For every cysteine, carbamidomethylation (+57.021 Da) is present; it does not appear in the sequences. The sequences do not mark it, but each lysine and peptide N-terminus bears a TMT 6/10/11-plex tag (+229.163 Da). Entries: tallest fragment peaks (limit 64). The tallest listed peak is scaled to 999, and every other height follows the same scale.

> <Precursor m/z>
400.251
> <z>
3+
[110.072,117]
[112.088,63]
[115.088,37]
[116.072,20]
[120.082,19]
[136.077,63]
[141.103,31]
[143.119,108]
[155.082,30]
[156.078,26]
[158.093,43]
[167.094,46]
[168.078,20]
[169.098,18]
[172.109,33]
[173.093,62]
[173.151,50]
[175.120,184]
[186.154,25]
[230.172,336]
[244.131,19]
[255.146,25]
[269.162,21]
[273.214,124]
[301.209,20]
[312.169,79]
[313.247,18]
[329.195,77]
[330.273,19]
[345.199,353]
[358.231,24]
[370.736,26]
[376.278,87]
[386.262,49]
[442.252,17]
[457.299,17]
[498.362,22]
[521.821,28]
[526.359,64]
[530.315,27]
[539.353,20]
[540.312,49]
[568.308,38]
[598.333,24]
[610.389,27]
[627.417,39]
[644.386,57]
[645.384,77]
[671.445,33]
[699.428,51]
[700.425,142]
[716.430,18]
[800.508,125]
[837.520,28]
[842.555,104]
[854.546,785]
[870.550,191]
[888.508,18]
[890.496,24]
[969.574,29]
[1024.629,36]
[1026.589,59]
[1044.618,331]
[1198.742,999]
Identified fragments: {"1198.742": "parent", "854.546": "y6", "345.199": "b1", "230.172": "cleaved tag", "870.550": "b4", "175.120": "y1", "842.555": "a4", "312.169": "y3-NH3", "329.195": "y3", "526.359": "internal PAK", "112.088": "R-NH3 immonium", "158.093": "y1-NH3", "1024.629": "b6", "837.520": "y6-NH3", "370.736": "y5-NH3++", "442.252": "b2"}
Matches:
1) DPAKPGR (prob. 80%)
Measured neutral mass: 1197.731 Da

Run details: The sample was prepared from Cupriavidus necator H16. Experimental condition: strain: H16; material: cells. The proteins were cleaved with trypsin. The peptides were measured on Q Exactive. Charge deconvolution was applied to those fragments whose charge was readable.